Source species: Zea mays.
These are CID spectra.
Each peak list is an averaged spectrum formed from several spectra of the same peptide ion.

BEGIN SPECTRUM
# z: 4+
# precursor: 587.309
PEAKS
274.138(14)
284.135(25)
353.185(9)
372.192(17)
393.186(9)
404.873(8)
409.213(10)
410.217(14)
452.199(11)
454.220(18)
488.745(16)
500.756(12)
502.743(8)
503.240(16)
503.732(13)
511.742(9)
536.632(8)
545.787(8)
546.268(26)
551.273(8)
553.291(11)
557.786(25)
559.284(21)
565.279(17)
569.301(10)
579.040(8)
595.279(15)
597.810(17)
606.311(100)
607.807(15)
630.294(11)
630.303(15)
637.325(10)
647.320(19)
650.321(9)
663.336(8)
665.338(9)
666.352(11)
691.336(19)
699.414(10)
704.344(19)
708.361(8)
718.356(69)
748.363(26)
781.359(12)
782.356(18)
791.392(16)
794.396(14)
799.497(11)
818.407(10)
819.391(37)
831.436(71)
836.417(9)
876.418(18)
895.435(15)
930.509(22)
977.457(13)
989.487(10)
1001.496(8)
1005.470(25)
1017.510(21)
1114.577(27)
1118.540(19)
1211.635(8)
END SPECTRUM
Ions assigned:
mz,ion
409.213,y3 +YAR
546.268,y4 +H
647.320,y5 +T
718.356,y6 +A
831.436,y7 +L
1017.510,y8 +W
1114.577,y9 +P
557.786,y9++
372.192,y9+++
1211.635,y10 +P
606.311,y10++
791.392,y13++ +AWL
708.361,b6
836.417,b8 +GA
511.742,b9++ +W
665.338,b12++ +LPP
630.303,y5-NH3
500.756,y8-NH3++
597.810,y10-NH3++
454.220,b4-H2O
553.291,b5-H2O
691.336,b6-NH3
748.363,b7-NH3
818.407,b8-H2O
819.391,b8-NH3
1005.470,b9-NH3
502.743,b9-H2O++
503.240,b9-NH3++
1118.540,b10-NH3
559.284,b10-H2O++
607.807,b11-H2O++
284.135,PW internal
452.199,HGAW internal
569.301,PWLAT internal
666.352,PPWLAT internal
Best hit: QLTEVHGAWLPPWLATHYAR
Estimated confidence: secure
Chemical formula: C111H160N30O27 | Calculated monoisotopic mass: 2345.2069 Da | Cleavages seen: 12 of 19